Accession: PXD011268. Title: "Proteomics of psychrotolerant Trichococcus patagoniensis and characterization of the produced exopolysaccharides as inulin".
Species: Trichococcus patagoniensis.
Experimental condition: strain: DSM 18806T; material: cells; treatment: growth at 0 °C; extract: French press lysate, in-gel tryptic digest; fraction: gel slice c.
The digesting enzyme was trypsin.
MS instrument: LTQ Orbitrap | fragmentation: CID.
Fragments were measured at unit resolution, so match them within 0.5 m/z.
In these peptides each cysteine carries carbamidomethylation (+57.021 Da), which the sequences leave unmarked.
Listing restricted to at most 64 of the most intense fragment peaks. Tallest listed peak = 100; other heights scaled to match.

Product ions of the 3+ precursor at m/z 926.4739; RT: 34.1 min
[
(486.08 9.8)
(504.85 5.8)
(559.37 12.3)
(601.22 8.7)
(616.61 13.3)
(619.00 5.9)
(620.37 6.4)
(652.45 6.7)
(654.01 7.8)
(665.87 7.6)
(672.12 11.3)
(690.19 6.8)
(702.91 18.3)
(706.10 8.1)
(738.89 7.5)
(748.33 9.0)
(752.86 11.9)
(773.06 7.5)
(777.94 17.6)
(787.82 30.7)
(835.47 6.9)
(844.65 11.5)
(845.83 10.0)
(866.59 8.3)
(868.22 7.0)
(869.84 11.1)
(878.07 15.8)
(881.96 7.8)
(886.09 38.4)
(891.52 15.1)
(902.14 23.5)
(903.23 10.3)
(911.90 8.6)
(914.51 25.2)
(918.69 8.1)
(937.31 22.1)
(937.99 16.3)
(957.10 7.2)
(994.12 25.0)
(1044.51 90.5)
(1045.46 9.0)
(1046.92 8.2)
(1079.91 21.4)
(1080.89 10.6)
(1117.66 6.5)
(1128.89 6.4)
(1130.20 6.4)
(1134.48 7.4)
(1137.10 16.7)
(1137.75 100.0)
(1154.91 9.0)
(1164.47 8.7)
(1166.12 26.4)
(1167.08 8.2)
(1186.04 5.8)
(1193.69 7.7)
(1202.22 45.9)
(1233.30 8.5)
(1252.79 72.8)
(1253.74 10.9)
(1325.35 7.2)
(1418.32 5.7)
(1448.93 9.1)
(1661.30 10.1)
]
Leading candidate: SGETEDATIADIAVATN[+0.9840]AGQIKTGSLSR, 0.95
Elemental formula: C114H193N33O47
Calculated mass: 2776.3727 Da
Cleavages seen: 14 of 27
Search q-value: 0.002
From protein: Enolase (eno, A0A2T5IN80)
Residues: 370-397
Observed mass: 2776.400 Da
Identified fragments: 1137.75 y23²⁺; 1044.51 y21²⁺; 1252.79 y25²⁺; 1202.22 y24²⁺ or b25²⁺; 886.09 b19-H2O²⁺; 787.82 y16²⁺; 994.12 y20²⁺; 902.14 y18²⁺; 937.31 y19²⁺; 1079.91 b22²⁺ or y22²⁺; 702.91 y14²⁺; 559.37 y11²⁺; 752.86 y15²⁺ or y23-H2O³⁺; 844.65 y17²⁺; 672.12 b7-H2O; 748.33 y7; 601.22 b6-H2O; 866.59 b18²⁺; 690.19 b7; 1117.66 y11; 620.37 y6; 1130.20 b23²⁺